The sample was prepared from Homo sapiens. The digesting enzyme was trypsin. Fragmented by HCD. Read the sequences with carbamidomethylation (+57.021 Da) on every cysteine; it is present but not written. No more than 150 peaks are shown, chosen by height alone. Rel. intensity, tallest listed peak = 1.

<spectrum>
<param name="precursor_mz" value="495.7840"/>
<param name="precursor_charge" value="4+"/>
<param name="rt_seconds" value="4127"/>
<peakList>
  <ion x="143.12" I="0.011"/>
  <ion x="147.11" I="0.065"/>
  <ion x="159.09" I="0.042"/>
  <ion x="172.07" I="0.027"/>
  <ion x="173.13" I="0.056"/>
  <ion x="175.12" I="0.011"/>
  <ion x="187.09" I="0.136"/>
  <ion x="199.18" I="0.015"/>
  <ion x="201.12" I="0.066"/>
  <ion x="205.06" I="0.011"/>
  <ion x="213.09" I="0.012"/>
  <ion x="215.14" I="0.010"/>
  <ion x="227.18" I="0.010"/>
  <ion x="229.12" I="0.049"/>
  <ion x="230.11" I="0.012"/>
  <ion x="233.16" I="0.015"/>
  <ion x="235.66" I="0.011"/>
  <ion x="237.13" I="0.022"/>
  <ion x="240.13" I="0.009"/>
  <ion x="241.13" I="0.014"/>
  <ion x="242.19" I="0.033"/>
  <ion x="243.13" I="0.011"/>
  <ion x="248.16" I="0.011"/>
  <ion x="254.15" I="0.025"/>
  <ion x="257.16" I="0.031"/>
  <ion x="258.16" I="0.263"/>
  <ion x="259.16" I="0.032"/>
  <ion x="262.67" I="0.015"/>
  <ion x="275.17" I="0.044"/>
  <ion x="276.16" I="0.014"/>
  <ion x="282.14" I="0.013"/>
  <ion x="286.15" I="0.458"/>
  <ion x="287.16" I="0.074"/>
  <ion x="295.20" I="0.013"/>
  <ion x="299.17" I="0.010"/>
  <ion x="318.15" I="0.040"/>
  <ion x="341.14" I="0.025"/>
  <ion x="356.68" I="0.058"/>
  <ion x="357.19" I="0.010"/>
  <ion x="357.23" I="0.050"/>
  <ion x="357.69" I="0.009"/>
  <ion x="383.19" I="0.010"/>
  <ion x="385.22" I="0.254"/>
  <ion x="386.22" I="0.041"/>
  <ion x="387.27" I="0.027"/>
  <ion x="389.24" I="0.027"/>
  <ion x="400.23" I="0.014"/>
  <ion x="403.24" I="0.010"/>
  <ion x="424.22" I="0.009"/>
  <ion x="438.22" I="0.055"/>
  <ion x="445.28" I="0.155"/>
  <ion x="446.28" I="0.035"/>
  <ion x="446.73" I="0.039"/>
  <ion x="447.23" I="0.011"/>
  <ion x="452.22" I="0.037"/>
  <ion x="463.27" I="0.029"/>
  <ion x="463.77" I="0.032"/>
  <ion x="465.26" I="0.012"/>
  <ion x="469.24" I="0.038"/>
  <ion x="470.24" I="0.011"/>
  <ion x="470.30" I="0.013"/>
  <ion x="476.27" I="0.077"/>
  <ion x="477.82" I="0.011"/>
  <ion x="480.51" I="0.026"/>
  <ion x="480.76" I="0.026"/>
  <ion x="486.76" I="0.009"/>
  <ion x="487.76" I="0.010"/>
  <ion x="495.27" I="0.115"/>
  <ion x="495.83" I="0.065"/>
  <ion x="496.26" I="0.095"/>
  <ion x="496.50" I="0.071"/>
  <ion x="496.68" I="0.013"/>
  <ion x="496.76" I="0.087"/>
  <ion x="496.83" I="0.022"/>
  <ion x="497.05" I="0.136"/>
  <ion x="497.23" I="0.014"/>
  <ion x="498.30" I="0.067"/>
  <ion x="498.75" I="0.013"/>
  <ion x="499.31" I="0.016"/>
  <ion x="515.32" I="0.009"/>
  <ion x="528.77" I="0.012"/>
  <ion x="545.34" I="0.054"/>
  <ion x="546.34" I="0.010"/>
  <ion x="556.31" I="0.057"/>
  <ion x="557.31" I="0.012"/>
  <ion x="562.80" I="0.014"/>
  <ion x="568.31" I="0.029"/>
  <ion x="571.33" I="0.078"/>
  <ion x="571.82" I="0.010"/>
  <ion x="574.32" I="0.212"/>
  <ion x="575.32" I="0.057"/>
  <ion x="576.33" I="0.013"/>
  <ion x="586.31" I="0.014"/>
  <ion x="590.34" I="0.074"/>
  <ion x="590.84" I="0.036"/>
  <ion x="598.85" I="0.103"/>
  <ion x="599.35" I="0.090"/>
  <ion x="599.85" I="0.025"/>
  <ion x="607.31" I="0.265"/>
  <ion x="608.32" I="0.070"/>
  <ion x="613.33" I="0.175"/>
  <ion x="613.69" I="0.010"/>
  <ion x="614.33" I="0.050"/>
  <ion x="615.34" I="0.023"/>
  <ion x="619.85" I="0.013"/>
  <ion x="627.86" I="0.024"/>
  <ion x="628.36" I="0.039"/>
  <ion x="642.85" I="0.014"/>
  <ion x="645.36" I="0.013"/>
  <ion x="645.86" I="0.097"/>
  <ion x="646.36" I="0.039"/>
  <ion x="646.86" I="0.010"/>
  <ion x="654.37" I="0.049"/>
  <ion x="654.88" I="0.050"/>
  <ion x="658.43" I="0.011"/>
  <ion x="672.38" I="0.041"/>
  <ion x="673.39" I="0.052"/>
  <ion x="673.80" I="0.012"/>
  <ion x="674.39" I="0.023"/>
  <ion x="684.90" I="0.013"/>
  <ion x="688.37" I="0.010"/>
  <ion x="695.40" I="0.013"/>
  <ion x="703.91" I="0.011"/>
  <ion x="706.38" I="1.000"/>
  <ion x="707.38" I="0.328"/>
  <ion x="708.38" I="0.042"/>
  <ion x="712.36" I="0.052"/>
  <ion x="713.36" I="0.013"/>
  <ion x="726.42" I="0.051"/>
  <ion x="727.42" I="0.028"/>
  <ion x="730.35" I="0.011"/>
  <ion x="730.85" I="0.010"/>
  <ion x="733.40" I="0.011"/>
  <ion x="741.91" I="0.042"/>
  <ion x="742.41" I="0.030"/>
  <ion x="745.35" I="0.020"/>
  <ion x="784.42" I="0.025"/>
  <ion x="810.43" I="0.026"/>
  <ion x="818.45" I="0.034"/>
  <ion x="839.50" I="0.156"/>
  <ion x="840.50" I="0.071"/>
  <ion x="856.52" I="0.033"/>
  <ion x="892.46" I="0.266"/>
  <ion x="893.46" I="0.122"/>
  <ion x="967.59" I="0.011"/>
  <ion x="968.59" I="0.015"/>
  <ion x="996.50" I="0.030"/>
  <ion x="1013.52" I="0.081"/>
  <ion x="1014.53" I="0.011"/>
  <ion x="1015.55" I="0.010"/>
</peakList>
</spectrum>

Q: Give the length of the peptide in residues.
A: A total of 17 residues.

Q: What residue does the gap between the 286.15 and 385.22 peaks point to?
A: The distance between the peaks is 99.07, which fits the residue mass of valine (V), 99.07.

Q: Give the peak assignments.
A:
y1	147.11
y2	275.17
y4	445.28
y5	574.32
y6	673.39
y9	1013.52
y11(2+)	627.86
y13(2+)	741.91
b2	286.15
b3	385.22
b4	498.30
b5	613.33
b6	726.42
b7	839.50
b8	967.59
b10(2+)	590.34
b11(2+)	654.37
b12(2+)	703.91
y2-H2O	257.16
y5-H2O	556.31
y7-NH3	784.42
y9-NH3	996.50
y9-NH3(2+)	498.75
y10-NH3(2+)	562.80
y13-NH3(2+)	733.40
b11-H2O(2+)	645.36
b11-NH3(2+)	645.86
a3	357.23
int GIQ	299.17
int PDQ	341.14
int KPDQ	469.24
b2 iso1	287.16
b3 iso1	386.22
y4 iso1	446.28
int KPDQ iso1	470.24
b4 iso1	499.31
y5 iso1	575.32
y5 iso2	576.33
b10(2+) iso1	590.84
b5 iso1	614.33
b11-NH3(2+) iso1	646.36
b11-NH3(2+) iso2	646.86
b11(2+) iso1	654.88
y6 iso1	674.39
b6 iso1	727.42
y13(2+) iso1	742.41
b7 iso1	840.50
y9 iso1	1014.53

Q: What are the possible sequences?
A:
* REVIDLLKPDQVEGIQK | 99%

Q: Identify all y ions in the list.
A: y1, y2, y4, y5, y6, y9, y11 and y13.

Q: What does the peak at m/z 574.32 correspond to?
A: That peak, m/z 574.32, is y5: the last 5 residues (EGIQK), charge 1+.

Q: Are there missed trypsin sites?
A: 1, located after R1.

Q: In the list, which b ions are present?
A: b2, b3, b4, b5, b6, b7, b8, b10, b11 and b12.